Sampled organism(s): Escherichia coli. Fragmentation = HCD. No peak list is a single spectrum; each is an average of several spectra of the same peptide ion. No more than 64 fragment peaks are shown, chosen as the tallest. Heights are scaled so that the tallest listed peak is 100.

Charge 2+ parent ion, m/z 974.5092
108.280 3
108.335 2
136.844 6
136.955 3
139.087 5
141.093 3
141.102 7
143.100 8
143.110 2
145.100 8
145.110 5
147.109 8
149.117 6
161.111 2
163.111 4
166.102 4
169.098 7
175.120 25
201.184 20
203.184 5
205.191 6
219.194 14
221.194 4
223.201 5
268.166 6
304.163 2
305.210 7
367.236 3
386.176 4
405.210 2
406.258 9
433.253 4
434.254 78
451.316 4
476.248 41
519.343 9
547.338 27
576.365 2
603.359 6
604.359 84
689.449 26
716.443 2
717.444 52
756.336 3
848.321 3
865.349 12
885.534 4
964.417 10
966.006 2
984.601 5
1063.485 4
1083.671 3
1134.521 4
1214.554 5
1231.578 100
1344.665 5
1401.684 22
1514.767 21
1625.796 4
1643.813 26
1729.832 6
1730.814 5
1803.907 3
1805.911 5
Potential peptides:
  [+304.2054]-ELGIPAVVGC[+57.0215]GDATER - 99%
Modifications: an iTRAQ 8-plex tag on the N-terminus and carbamidomethylation on C10 | Molecular formula: C75[13C]7H138N23[15N]O28S | Matched intensity: 75% | Organism: Escherichia coli | Stretches of unproven order: G9-D12
Assigned peaks:
175.12: y1
304.16: y2
405.21: y3
476.25: y4
865.35: y8
964.42: y9
1063.49: y10
1134.52: y11
1231.58: y12
1344.67: y13
1401.68: y14
1514.77: y15
434.25: b1
547.34: b2
604.36: b3
717.44: b4
885.53: b6
984.60: b7
1083.67: b8
848.32: y8-NH3
1214.55: y12-NH3
406.26: a1
519.34: a2
576.37: a3
689.45: a4
966.01: parent-NH3 2+
141.10: int PA-CO
169.10: int PA
268.17: int GIP
367.24: int PAVV
305.21: whole tag